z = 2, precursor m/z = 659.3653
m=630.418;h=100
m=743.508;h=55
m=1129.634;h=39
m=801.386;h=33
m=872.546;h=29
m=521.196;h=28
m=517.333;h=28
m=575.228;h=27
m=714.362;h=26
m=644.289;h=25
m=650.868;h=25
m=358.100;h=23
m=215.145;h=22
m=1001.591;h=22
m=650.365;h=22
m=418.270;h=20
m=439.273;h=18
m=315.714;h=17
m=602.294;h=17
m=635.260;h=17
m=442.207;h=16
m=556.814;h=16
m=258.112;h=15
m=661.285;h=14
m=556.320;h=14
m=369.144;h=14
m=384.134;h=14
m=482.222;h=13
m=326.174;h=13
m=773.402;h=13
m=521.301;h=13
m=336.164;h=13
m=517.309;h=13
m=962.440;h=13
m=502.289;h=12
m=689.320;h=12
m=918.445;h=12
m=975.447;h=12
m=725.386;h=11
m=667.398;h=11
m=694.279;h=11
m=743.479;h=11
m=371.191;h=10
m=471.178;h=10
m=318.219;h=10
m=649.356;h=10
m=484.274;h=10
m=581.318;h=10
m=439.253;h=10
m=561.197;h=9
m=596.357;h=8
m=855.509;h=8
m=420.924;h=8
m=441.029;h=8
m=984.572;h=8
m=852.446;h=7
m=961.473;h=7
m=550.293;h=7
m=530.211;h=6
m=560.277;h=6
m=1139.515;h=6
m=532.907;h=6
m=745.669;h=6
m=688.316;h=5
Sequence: STEQEILVTGIK, high
Chemical formula: C57H100N14O21 | Theoretical neutral mass: 1316.7187 Da | Precursor error: -2.0 ppm | Share of listed intensity explained: 45% | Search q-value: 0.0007 | Protein match: ATP synthase subunit beta, mitochondrial (ATP2, P38482) | Residues: 154-165 | Species: Chlamydomonas reinhardtii | Precursor neutral mass: 1316.716 Da
Peak labels: 315.714 is y6++ | 371.191 is internal QEI | 418.270 is y4+ | 484.274 is internal QEIL | 517.333 is y5+ | 556.320 is y10-H2O++ | 556.814 is y10-NH3++ | 575.228 is b5+ | 630.418 is y6+ | 650.365 is p-H2O++ | 650.868 is p-H2O++ iso1 | 688.316 is b6+ | 743.508 is y7+ | 773.402 is a7+ | 801.386 is b7+ | 855.509 is y8-NH3+ | 872.546 is y8+ | 1129.634 is y10+

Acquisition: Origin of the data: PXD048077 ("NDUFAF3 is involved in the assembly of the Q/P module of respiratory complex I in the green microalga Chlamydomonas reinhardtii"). Sample origin: Chlamydomonas reinhardtii. The study asks how mitochondrial complex I, including the ferredoxin bridge and carbonic anhydrase domain, is assembled in Chlamydomonas reinhardtii, focusing on the assembly factor NDUFAF3. Mitochondria from a strain with C-terminally 3xFLAG-tagged NDUFAF3 were used for anti-FLAG immunoprecipitations, compared with wild-type mitochondria. Protein G immunoprecipitations with or without TYKY antibodies were also run, and interacting proteins were identified by mass spectrometry. Recorded for this sample: material: purified mitochondria; extract: immunoprecipitation eluate. The sample was digested using trypsin. Recorded on Q Exactive.